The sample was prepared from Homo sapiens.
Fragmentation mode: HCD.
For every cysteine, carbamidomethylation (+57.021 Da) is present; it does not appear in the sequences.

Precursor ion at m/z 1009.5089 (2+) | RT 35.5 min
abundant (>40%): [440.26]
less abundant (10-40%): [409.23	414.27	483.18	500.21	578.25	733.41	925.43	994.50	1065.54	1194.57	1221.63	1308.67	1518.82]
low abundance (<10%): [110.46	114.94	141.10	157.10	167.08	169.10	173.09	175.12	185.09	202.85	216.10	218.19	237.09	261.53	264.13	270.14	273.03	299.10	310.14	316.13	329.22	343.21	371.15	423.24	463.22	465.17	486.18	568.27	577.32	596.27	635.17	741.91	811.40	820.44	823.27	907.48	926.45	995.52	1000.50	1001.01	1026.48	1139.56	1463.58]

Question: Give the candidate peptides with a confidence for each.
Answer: PSSGGNPLSGVASSSPNLPHR
Estimated probability: 99%

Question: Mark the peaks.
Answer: 157.10 [a2] | 167.08 [b2-H2O] | 175.12 [y1] | 185.09 [b2] | 316.13 [internal-SGGN] | 409.23 [y3] | 483.18 [b6-NH3] | 500.21 [b6] | 733.41 [y6] | 820.44 [y7] | 907.48 [y8] | 994.50 [y9] | 1000.50 [precursor-H2O^2] | 1065.54 [y10] | 1221.63 [y12] | 1308.67 [y13] | 1518.82 [y15]